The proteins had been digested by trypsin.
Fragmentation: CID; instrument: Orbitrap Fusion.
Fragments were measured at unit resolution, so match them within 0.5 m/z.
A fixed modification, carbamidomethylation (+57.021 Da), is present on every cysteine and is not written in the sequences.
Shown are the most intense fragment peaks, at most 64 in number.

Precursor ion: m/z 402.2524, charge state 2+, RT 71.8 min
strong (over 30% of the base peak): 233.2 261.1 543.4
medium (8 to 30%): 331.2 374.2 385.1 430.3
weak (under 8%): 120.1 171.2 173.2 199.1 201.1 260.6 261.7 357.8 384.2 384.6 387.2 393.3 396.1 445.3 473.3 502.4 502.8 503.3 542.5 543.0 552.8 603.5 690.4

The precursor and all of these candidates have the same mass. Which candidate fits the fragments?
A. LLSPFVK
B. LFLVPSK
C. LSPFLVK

It is B, LFLVPSK.

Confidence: 0.98
Ions assigned:
mz,ion
331.2,y_3
430.3,y_4
543.4,y_5
690.4,y_6
261.1,b_2
374.2,b_3
473.3,b_4
233.2,a_2
393.3,p-H2O 2+
120.1,imm. F